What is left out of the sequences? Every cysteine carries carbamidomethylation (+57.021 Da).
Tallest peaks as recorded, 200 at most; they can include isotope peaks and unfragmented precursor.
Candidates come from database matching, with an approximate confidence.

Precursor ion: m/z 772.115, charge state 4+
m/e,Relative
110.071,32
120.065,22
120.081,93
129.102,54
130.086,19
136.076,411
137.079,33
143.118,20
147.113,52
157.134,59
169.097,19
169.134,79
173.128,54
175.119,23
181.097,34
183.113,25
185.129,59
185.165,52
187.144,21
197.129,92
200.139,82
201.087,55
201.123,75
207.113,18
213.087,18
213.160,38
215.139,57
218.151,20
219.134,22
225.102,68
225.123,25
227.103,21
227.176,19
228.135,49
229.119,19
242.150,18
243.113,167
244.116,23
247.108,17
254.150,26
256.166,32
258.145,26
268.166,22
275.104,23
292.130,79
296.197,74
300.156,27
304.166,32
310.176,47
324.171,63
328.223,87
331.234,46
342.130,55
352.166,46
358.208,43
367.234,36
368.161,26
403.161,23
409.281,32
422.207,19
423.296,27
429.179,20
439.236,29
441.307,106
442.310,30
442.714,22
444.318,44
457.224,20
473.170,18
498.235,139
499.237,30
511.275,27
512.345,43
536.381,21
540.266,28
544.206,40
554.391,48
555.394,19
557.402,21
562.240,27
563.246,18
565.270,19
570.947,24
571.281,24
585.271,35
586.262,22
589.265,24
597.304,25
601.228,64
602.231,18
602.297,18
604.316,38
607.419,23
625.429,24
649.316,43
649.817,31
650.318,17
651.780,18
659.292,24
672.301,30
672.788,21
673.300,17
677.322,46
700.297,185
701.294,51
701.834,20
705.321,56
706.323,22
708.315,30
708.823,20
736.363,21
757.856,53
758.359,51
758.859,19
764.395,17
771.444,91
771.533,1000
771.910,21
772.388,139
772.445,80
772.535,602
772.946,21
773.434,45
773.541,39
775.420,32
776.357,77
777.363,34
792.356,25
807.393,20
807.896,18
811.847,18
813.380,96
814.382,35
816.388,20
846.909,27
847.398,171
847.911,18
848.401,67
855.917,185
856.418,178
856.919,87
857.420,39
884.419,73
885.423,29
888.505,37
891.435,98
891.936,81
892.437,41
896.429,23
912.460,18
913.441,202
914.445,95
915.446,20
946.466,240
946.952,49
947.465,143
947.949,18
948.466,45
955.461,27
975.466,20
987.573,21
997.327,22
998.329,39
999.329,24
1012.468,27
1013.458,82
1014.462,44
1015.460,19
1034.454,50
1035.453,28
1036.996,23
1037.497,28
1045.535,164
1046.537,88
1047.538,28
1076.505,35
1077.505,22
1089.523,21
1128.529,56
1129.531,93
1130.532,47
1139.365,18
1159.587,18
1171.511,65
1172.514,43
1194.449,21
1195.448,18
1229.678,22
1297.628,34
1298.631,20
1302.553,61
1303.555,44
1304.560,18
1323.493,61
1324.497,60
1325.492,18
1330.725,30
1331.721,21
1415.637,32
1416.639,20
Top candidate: DPEMAGVIAEYQAPVVIMHNQDHTEYK - 0.99
PTMs: none; Molecular formula: C135H205N35O44S2; Calculated mass: 3084.4321 Da; Explained intensity: 34%; Bonds covered: 23 of 26; Protein match: Dihydropteroate synthase (folP, A0A857DDS3); Residues: 252-278; Protein's organism: Dehalobacter restrictus; Stretches of unproven order: D1-P2, N20-Q21, T24-E25
Peak identities: imm Y at 136.076, y16-H2O 2+ at 946.466, b7 at 700.297, y14 2+ at 855.917, a9 at 856.418, y14-NH3 2+ at 847.398, y15 2+ at 891.435, b8 at 813.380, b10 at 1013.458, y15 2+ isotope at 891.936, int PVV at 296.197, b9 at 884.419, y9 at 1171.511, b6 at 601.228, y10 at 1302.553, y19-NH3 2+ at 1128.529, b3 at 342.130, y1-H2O at 129.102, y12 2+ at 757.856, y1 at 147.113, y12 2+ isotope at 758.359, y8 at 1034.454, int AGV at 228.135, y16-NH3 2+ at 946.952, y2 at 310.176, y5 at 677.322, b10 isotope at 1014.462, y10 isotope at 1303.555, y9 isotope at 1172.514, y15 2+ 2nd isotope at 892.437, b5 at 544.206, a9 isotope at 857.420, int APVV at 367.234, b8 isotope at 814.382, int PEMAGV at 585.271, imm Y isotope at 137.079, int PVVI at 409.281, imm H at 110.071, y11 at 1415.637, a7 at 672.301, b9 isotope at 885.423, y17 2+ isotope at 1037.497, y4 at 540.266, y8 isotope at 1035.453, y16 2+ at 955.461, y14-H2O 2+ at 846.909, y6 at 792.356, y14 3+ isotope at 571.281, y14 3+ at 570.947, y17 2+ at 1036.996, y9 2+ at 586.262, int APV at 268.166, int PEMA at 429.179, y11 isotope at 1416.639, y13 2+ at 807.393, y12 2+ 2nd isotope at 758.859, y1-NH3 at 130.086, b10 2nd isotope at 1015.460, y10 2+ at 651.780, b4 at 473.170, b2 at 213.087, b6 isotope at 602.231, y13 2+ isotope at 807.896, y10 2nd isotope at 1304.560, a7 isotope at 673.300

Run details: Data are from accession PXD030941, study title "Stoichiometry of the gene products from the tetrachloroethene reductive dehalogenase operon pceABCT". The sample under study is from Dehalobacter restrictus. The digestion used trypsin. Recorded with HCD fragmentation (instrument: Orbitrap Exploris 480).